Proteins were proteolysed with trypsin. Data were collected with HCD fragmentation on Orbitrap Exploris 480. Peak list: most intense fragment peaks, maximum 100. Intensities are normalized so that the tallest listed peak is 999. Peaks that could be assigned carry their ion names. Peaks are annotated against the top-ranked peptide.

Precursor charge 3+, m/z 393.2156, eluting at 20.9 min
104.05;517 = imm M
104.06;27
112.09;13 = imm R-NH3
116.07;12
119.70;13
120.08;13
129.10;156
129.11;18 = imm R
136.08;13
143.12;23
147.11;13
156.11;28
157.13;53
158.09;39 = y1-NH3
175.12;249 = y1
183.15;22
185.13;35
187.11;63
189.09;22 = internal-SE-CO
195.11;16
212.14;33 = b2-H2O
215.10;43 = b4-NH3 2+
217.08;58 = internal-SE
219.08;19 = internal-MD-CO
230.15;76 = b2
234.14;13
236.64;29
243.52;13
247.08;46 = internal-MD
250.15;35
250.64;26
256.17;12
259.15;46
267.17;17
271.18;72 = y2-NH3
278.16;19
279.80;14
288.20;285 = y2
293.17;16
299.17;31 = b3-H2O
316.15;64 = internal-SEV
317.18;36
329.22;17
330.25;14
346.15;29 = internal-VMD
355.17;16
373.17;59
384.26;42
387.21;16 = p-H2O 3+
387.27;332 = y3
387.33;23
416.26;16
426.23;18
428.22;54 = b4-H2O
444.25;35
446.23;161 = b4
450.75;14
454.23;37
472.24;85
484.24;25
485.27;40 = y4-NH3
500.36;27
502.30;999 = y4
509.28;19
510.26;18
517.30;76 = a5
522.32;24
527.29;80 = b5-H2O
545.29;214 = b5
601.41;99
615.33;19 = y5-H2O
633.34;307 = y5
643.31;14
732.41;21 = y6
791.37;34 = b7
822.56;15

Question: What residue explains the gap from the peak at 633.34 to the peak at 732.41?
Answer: Gap: 99.07 | Match: valine (V) | Residue mass: 99.07

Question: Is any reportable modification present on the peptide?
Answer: Negative.

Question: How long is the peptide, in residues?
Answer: It has 10 residues.

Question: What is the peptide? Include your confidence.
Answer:
- TKSEVMDVLR (almost certain, 98%)

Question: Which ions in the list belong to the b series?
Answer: b2, b4, b5 and b7.

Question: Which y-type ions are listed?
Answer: y1, y2, y3, y4, y5 and y6.

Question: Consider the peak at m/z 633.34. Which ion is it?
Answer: At m/z 633.34 the ion is y5, which denotes the last 5 residues (MDVLR), charge 1+.

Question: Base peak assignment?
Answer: That's y4 at m/z 502.30, in other words the last 4 residues (DVLR), charge 1+.